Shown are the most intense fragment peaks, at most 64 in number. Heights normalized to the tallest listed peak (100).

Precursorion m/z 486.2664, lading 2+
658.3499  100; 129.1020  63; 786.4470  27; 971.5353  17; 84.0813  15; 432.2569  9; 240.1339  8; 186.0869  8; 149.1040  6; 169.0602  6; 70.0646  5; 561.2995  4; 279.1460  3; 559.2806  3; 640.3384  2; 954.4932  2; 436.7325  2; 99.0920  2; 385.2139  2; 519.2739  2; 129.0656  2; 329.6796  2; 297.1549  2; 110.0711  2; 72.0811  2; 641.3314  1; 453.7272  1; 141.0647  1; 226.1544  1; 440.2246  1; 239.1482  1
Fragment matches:
- y4, 432.2569
- y5, 561.2995
- y6, 658.3499
- y6²⁺, 329.6796
- y7, 786.4470
- b2, 186.0869
- y6-H2O, 640.3384
- y6-NH3, 641.3314
- y7-NH3²⁺, 385.2139
- b2-NH3, 169.0602
- b3-NH3, 297.1549
- int. KP, 226.1544
- int. PEGR, 440.2246
- P immonium, 70.0646
- V immonium, 72.0811
- K-NH3 immonium, 84.0813
Peptide: GQKPEGRTV (0.99)
Modifications: none
Elemental formula: C40H70N14O14
Monoisotopic mass: 970.5196 Da
Precursor mass error: -1.4 ppm
Matched intensity: 62%
Backbone bonds with an ion: 4 of 8
Order taken from the database: G1-Q2, G6-V9

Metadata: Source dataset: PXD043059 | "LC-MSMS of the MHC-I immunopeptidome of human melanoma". Taxonomy: Homo sapiens. Experimental condition: extract: MHC class I immunoprecipitated peptides. Sample preparation did not include digestion with a protease. Spectra from orbitrap.